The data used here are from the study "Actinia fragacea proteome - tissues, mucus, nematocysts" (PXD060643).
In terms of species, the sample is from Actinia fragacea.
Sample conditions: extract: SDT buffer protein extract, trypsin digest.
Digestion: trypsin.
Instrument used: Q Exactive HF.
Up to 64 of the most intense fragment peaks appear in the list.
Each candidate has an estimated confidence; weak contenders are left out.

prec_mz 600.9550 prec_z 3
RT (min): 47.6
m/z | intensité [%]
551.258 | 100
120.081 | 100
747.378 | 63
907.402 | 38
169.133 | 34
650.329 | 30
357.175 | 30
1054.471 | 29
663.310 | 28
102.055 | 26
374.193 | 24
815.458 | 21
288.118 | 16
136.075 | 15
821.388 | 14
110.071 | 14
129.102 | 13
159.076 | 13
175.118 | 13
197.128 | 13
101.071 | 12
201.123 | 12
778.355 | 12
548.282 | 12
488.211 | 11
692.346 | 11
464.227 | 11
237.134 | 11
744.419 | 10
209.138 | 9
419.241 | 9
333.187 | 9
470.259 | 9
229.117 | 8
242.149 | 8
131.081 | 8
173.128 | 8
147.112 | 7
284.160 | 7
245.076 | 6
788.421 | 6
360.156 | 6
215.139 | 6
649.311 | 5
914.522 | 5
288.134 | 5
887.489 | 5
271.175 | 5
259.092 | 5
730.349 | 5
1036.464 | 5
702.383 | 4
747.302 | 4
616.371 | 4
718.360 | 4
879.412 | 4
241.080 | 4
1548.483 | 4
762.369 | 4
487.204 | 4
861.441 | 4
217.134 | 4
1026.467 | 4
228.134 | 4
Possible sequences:
- KYLDEEEFPVSMTGR [confident, 99%]
Mass error: +1.8 ppm
Share of listed intensity explained: 65%
Bond coverage: 9 of 14
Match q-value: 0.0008
Observed mass: 1799.843 Da
Interpreted peaks: [(175.118, "y1"), (333.187, "y3"), (464.227, "y4"), (551.258, "y5"), (650.329, "y6"), (747.378, "y7"), (374.193, "y7++"), (649.311, "b5"), (778.355, "b6"), (907.402, "b7"), (1054.471, "b8"), (730.349, "y7-NH3"), (1036.464, "b8-H2O"), (879.412, "a7"), (1026.467, "a8"), (131.081, "TG-CO internal"), (159.076, "TG internal"), (169.133, "PV-CO internal"), (197.128, "PV internal"), (201.123, "LD-CO internal"), (229.117, "LD internal"), (241.080, "EE-H2O internal"), (245.076, "DE internal"), (259.092, "EE internal"), (284.160, "PVS internal"), (487.204, "LDEE internal"), (102.055, "imm E"), (120.081, "imm F"), (136.075, "imm Y")]